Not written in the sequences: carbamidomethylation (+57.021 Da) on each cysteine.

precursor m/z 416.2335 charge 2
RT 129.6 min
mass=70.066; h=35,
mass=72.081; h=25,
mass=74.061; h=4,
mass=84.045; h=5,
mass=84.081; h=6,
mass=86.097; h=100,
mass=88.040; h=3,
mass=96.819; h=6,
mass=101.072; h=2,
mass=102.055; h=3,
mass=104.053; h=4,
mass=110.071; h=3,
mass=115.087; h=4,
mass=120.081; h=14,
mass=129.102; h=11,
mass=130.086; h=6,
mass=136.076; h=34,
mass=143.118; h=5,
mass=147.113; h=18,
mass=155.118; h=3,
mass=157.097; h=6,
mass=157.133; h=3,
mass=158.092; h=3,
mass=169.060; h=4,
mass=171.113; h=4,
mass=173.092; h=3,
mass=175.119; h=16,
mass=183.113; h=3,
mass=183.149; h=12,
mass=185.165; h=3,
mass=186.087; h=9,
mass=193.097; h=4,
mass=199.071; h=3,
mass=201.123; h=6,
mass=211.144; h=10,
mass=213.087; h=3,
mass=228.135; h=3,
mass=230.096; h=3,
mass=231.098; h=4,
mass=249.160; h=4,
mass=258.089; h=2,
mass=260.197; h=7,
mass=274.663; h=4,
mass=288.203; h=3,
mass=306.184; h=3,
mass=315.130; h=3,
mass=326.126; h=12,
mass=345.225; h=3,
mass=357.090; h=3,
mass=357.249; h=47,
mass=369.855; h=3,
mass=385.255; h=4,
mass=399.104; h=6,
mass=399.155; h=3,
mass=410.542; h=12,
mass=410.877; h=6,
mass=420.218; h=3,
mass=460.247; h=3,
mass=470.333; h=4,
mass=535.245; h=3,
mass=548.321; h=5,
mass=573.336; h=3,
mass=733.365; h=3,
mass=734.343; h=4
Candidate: (-17.03)-QSYLPLK
Posterior probability: 0.98
Close rivals: -
Modified residues: cyclisation to pyroglutamate on the N-terminus | Precursor error: -1.6 ppm | Share of listed intensity explained: 55% | Bond coverage: 5 of 6 | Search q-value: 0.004
Ion assignments:
mz,ion
70.07,imm P
84.05,a1+
84.08,imm K-NH3
86.10,imm L/I
101.07,imm Q
129.10,y1-H2O+
130.09,y1-NH3+
136.08,imm Y
147.11,y1+
183.15,LP-CO internal
199.07,b2+
211.14,LP internal
260.20,y2+
357.25,y3+
470.33,y4+

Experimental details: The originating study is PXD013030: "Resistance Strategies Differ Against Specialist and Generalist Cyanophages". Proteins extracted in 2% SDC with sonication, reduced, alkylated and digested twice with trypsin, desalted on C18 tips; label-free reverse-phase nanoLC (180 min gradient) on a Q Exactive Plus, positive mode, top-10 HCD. Experimental condition: organism: Synechococcus; treatment: cyanophage infection. The proteins had been digested by trypsin. The peptide ions were fragmented by HCD.